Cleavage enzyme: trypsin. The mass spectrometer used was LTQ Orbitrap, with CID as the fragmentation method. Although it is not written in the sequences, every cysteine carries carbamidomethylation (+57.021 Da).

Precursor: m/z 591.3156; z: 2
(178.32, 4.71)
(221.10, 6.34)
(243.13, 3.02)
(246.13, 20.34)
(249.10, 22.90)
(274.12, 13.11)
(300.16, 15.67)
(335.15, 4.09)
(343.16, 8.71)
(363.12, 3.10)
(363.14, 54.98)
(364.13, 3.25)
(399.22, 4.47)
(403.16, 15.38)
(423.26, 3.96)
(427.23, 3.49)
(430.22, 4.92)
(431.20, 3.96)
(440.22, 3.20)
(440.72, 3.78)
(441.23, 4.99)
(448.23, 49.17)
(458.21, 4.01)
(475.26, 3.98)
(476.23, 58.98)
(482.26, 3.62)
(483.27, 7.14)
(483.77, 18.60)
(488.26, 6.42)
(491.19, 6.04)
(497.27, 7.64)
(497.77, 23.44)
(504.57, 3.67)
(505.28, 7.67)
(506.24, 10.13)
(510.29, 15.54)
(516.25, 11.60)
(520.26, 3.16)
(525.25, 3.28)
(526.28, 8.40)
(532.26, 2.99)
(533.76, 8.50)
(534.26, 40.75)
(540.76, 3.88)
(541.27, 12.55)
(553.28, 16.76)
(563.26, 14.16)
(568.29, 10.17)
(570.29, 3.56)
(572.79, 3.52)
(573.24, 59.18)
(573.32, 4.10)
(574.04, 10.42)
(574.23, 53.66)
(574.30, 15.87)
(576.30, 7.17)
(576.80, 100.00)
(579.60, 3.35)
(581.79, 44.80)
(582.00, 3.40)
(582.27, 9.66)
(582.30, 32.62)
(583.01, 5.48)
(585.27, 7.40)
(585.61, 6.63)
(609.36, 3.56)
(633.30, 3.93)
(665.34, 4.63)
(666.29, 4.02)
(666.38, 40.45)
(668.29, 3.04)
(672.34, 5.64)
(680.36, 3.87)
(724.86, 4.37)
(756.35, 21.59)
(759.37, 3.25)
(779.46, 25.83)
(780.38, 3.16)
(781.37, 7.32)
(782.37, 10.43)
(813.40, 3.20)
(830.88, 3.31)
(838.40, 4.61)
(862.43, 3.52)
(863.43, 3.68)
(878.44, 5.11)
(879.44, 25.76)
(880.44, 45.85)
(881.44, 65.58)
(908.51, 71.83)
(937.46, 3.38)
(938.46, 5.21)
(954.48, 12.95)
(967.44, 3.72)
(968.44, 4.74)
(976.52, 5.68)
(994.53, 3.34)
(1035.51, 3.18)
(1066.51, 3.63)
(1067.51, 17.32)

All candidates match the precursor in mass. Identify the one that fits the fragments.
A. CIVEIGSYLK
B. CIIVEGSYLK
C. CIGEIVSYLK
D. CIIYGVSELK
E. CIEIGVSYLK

Answer: E
Matched b and y ions stand at 7 for A, 7 for B, 8 for C, 3 for D and 12 for E.

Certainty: very high, 99%
Explained peaks: 908.51 [y8+], 666.38 [y6+], 582.30 [precursor-H2O++], 779.46 [y7+], 246.13 [a2+], 510.29 [y4+], 403.16 [b3+], 274.12 [b2+], 516.25 [b4+], 488.26 [a4+], 672.34 [b6+], 423.26 [y3+], 609.36 [y5+], 759.37 [b7+], 1035.51 [b9+]